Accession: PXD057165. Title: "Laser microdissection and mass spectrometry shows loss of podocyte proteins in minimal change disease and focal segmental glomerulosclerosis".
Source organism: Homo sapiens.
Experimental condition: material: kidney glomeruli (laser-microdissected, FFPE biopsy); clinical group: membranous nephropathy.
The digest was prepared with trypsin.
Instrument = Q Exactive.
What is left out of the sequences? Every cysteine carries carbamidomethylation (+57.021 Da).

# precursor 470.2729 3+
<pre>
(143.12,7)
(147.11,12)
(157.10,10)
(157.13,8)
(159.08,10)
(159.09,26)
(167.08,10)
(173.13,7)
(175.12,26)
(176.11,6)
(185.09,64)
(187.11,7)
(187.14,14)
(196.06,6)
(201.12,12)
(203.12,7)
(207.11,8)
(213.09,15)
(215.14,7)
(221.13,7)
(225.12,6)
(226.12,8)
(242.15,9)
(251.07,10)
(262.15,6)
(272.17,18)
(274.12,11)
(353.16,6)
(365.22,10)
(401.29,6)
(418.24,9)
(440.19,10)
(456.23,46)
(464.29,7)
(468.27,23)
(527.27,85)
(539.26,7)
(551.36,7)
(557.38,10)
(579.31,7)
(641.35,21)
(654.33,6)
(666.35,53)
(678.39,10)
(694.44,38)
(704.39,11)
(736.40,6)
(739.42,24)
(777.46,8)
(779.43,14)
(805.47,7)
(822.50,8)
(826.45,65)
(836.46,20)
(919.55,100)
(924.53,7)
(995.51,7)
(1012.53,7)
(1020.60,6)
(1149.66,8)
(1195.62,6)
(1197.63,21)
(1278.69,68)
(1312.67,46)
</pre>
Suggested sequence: LQFTPQHK(fo)LLR
Conf.: probable
Molecular formula: C65H105N19O16
Error: -1.3 ppm
Matched intensity: 26%
Backbone bonds with an ion: 8 of 10
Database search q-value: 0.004
From protein: Fermitin family homolog 2 (FERMT2, Q96AC1)
Position in protein: 90-100
Observed mass: 1407.797 Da
Fragment assignments: 919.55 [y7]; 1278.69 [y10-NH3]; 694.44 [y5]; 175.12 [y1]; 557.38 [y4]; 242.15 [b2]; 822.50 [y6]; 1149.66 [y9-H2O]; 805.47 [y6-NH3]; 1020.60 [y8]; 225.12 [b2-NH3]; 401.29 [y3]